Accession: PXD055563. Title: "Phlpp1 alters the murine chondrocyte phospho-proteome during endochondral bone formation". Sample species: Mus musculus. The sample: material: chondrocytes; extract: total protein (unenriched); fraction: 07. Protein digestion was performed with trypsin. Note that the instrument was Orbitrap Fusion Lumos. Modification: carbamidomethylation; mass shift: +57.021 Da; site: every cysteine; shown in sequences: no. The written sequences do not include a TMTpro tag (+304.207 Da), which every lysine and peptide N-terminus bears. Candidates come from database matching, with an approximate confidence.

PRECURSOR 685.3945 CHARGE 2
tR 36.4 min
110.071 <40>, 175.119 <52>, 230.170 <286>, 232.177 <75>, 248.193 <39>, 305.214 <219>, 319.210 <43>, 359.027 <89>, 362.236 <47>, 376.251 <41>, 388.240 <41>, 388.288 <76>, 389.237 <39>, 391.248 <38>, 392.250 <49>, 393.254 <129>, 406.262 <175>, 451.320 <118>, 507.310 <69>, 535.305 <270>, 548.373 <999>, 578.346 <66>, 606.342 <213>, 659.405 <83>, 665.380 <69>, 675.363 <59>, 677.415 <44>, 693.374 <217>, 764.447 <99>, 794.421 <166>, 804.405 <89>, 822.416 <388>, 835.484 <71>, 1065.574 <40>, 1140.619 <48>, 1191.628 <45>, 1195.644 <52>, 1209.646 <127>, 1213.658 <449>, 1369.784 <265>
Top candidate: TEASEPK, high, 99%
PTMs: only the fixed ones
Molecular formula: C47[13C]14H102N10[15N]4O20
Explained intensity: 67%
Cleavages seen: 6 of 6
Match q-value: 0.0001
Taxon: Mus musculus
Neutral mass: 1368.774 Da
Residues whose order the peaks leave open: none
Ions assigned:
110.071 <40> "unknown", 175.119 <52> "unknown", 230.170 <286> "unknown", 232.177 <75> "unknown", 248.193 <39> "unknown", 305.214 <219> "whole tag", 319.210 <43> "unknown", 359.027 <89> "unknown", 362.236 <47> "unknown", 376.251 <41> "unknown", 388.240 <41> "unknown", 388.288 <76> "unknown", 389.237 <39> "unknown", 391.248 <38> "unknown", 392.250 <49> "unknown", 393.254 <129> "unknown", 406.262 <175> "b1", 451.320 <118> "y1", 507.310 <69> "a2", 535.305 <270> "b2", 548.373 <999> "y2", 578.346 <66> "a3", 606.342 <213> "b3", 659.405 <83> "y3-18", 665.380 <69> "a4", 675.363 <59> "b4-18", 677.415 <44> "y3", 693.374 <217> "b4", 764.447 <99> "y4", 794.421 <166> "a5", 804.405 <89> "b5-18", 822.416 <388> "b5", 835.484 <71> "y5", 1065.574 <40> "unknown", 1140.619 <48> "unknown", 1191.628 <45> "unknown", 1195.644 <52> "unknown", 1209.646 <127> "unknown", 1213.658 <449> "unknown", 1369.784 <265> "p"